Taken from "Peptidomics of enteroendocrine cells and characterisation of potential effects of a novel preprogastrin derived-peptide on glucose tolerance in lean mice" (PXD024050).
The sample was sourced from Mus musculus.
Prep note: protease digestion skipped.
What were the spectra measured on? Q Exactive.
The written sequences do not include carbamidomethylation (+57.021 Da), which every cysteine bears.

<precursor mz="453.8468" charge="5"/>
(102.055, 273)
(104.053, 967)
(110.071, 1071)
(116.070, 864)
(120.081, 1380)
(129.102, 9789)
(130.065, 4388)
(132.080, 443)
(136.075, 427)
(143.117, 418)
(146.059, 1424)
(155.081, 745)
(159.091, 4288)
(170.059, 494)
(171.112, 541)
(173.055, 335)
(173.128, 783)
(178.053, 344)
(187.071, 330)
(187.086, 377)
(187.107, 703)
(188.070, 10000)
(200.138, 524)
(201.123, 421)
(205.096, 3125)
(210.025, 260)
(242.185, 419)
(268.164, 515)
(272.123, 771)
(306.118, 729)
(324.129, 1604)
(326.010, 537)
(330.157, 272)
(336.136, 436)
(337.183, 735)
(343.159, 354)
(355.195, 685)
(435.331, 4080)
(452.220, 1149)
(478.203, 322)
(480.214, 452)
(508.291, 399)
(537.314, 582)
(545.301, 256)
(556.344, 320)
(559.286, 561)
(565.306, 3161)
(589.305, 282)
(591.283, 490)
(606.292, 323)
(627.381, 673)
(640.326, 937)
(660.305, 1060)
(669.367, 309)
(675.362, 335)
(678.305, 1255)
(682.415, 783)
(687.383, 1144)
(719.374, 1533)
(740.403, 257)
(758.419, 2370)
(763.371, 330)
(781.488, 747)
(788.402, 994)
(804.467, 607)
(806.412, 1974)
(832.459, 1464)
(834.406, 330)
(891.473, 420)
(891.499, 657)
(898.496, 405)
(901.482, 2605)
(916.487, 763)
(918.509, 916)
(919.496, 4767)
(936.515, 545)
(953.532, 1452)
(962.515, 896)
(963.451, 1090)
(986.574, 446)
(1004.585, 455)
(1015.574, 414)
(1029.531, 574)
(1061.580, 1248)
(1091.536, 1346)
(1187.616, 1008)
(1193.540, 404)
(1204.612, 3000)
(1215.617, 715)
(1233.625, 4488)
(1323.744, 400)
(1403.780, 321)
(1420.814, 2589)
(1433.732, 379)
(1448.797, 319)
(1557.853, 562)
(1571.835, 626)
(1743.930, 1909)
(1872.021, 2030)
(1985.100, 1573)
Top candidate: IKGEHPGLSIGDVAKKLGEMW
Confidence: near certain
Modifications: none
Chemical formula: C102H165N27O29S
Theoretical neutral mass: 2264.1987 Da
Explained intensity: 38%
Source protein: High mobility group protein B1 (Hmgb1, P63158)
Protein positions: 113-133
Neutral mass: 2264.198 Da
Interpreted peaks:
| m/z | ion |
|---|---|
| 919.496 | b9 |
| 1233.625 | y11 |
| 159.091 | imm. W |
| 565.306 | b5 |
| 205.096 | y1 |
| 1204.612 | b12 |
| 901.482 | b9-18 |
| 324.129 | internal GEH |
| 719.374 | b7 |
| 832.459 | b8 |
| 1061.580 | y9 |
| 452.220 | internal KGEH |
| 110.071 | imm. H |
| 1187.616 | b12-17 |
| 104.053 | imm. M |
| 962.515 | y8 |
| 272.123 | internal GDV |
| 306.118 | internal GEH-18 |
| 1215.617 | y11-18 |
| 355.195 | internal PGLS |
| 891.499 | a9 |
| 804.467 | a8 |
| 537.314 | a5 |
| 268.164 | internal PGL |
| 336.136 | y2 |
| 891.473 | y7 |
| 242.185 | b2 |
| 1015.574 | b10-17 |
| 508.291 | b10-17^2 |
| 1433.732 | y13 |
| 187.086 | y1-18 |
| 343.159 | internal GDVA |
| 763.371 | y6 |
| 102.055 | imm. E |
| 545.301 | b11^2 |